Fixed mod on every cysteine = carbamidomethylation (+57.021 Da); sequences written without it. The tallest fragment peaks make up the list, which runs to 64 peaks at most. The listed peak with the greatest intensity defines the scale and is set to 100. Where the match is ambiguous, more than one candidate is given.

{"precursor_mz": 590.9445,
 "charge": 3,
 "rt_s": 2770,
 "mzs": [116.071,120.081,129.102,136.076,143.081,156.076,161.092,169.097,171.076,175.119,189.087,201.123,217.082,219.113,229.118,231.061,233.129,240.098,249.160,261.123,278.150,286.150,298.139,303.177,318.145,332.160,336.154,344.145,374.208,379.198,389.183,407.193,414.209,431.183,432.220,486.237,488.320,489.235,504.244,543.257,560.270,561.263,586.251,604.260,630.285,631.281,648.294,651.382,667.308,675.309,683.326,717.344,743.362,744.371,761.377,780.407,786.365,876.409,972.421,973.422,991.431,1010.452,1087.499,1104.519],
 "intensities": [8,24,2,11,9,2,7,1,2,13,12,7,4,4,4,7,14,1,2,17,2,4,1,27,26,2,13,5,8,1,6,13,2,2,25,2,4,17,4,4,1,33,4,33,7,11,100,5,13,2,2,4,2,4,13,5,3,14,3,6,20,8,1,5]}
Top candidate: STFAPYIDDLSEEQR
How sure: almost certain
Mods: none; Monoisotopic mass: 1769.8108 Da; Precursor mass error: +0.5 ppm; Explained intensity: 88%; Backbone bonds with an ion: 13 of 14; Organism: Homo sapiens; Neutral mass: 1769.812 Da
Ions assigned: y5 (648.29); y4 (561.26); int. PYIDD (604.26); y2 (303.18); b3-H2O (318.15); y3 (432.22); imm. F (120.08); y8 (991.43); int. PYID (489.24); int. PY (261.12); y7 (876.41); int. PY-CO (233.13); b3 (336.15); b4 (407.19); y6 (761.38); b6 (667.31); y1 (175.12); b2 (189.09); imm. Y (136.08); b9 (1010.45); int. PYI (374.21); int. LS (201.12); a2 (161.09); int. DD (231.06); y5-H2O (630.29); b4-H2O (389.18); y8-H2O (973.42); y9 (1104.52); int. IDD (344.15); int. SE (217.08); y2-NH3 (286.15); int. FA (219.11); int. ID (229.12); y4-H2O (543.26); int. PYIDDL (717.34); b5 (504.24); b2-H2O (171.08); y3-H2O (414.21); y6-H2O (743.36); b5-H2O (486.24); int. APY (332.16); a4 (379.20); y9-NH3 (1087.50); int. AP (169.10)

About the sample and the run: The specimen is from Homo sapiens. Fragmentation by HCD.